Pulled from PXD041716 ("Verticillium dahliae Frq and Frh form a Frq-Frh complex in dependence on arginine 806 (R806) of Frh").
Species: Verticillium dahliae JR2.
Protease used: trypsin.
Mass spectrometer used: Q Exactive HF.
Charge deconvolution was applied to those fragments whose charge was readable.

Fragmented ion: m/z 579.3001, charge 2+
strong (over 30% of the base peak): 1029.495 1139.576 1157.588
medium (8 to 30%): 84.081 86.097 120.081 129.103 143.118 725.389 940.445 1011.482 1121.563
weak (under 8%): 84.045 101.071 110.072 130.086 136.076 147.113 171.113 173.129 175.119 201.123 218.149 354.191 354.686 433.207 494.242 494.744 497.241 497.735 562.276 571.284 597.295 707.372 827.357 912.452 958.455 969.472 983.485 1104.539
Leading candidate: GLFDKDLIAK, carrying a potassium ion in place of a proton (+37.956 Da) at an undetermined site, strong, 90%
Neutral mass: 1156.586 Da
Peak annotations: 84.081 [imm. K-NH3]; 86.097 [imm. L/I]; 120.081 [imm. F]; 129.103 [y_1-H2O]; 130.086 [y_1-NH3]; 143.118 [a_2]; 147.113 [y_1]; 171.113 [b_2]; 201.123 [y_2-NH3]; 218.149 [y_2]; 354.191 [y_6-H2O^2+]; 354.686 [y_6-NH3^2+]; 433.207 [b_4]; 494.242 [y_8^2+]; 494.744 [y_8^2+ iso1]; 497.241 [b_9-H2O^2+]; 497.735 [b_9-NH3^2+]; 597.295 [y_5]; 707.372 [y_6-H2O]; 725.389 [y_6]; 827.357 [b_7]; 912.452 [a_8]; 940.445 [b_8]; 969.472 [y_8-H2O]; 983.485 [a_9]; 1011.482 [b_9]; 1157.588 [precursor]